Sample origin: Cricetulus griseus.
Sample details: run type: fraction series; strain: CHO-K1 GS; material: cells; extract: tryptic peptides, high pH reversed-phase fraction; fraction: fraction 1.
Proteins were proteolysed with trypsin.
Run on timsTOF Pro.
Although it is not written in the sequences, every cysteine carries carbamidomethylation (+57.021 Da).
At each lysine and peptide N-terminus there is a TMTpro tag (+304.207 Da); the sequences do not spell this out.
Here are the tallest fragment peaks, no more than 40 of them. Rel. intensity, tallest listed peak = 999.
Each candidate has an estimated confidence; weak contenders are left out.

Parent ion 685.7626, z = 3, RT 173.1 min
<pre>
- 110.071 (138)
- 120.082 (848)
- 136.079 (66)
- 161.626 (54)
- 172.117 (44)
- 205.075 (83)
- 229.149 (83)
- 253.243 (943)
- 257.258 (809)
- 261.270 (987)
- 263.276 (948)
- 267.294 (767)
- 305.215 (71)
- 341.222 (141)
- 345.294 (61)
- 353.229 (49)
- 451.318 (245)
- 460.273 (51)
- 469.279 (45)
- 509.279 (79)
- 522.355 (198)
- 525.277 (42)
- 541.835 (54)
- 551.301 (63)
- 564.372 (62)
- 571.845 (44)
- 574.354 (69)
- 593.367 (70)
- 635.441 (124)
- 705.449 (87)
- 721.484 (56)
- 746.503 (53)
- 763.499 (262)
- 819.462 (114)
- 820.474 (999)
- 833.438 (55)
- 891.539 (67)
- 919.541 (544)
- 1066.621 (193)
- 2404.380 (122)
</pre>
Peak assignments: 451.318 (y1 +K); 522.355 (y2 +A); 635.441 (y3 +I); 763.499 (y5 +GA); 705.449 (b4); 820.474 (b5 +D); 919.541 (b6 +V); 1066.621 (b7 +F); 574.354 (b3-H2O); 564.372 (a3); 120.082 (imm F); 305.215 (intact tag)
Peptide matches:
* LSSLDVFIIGAIAK, probability 99%
Mods: only the fixed ones
Mass error: +1.1 ppm
Organism: Cricetulus griseus
Measured neutral mass: 2054.266 Da